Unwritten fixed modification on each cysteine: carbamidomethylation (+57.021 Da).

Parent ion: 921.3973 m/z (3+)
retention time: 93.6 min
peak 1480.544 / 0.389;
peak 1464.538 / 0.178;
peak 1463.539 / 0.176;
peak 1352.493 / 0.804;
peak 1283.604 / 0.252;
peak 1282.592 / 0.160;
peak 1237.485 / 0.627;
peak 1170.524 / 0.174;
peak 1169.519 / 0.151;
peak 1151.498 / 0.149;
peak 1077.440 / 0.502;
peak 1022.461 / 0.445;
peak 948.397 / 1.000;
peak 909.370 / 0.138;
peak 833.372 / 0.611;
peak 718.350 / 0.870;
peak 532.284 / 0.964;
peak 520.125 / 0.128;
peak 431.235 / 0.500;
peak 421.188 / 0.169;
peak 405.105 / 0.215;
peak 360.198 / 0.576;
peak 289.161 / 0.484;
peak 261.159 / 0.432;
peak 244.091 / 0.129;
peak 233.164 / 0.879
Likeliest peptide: IFCEDKQTFLQDCEDDGETAAGGR (99%)
PTMs: only the fixed ones; Calculated mass: 2761.1596 Da; Error: +3.8 ppm; Share of listed intensity explained: 95%; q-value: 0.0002; Source protein: Protein IMPACT (Impact, O55091); Neutral mass: 2761.170 Da
Ions assigned: 289.161 = y3, 360.198 = y4, 431.235 = y5, 532.284 = y6, 718.350 = y8, 833.372 = y9, 948.397 = y10, 1077.440 = y11, 1237.485 = y12, 1352.493 = y13, 1480.544 = y14, 261.159 = b2, 421.188 = b3, 1022.461 = b8, 1169.519 = b9, 1282.592 = b10, 1463.539 = y14-NH3, 1151.498 = b9-H2O, 233.164 = a2, 244.091 = internal QD, 405.105 = internal CED, 1170.524 = b9 iso1, 1464.538 = y14-NH3 iso1

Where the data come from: Species of origin: Mus musculus. The study asks whether activated Gαo directly binds effector proteins in the brain. Gαo complexes were immunopurified from mouse brain lysates pretreated with GDP or GTPγS, with control IgG immunoprecipitations as negative controls, in triplicate, and analysed by LC-MS/MS to find proteins enriched with active Gαo. Sample conditions: material: whole brain lysate immunoprecipitate; treatment: anti-Gαo IP, GTPγS; dose: 100 µM nucleotide; extract: gel plug in-gel tryptic digest. The peptides come from proteins digested with trypsin. The experiment used Q Exactive Plus as its mass spectrometer.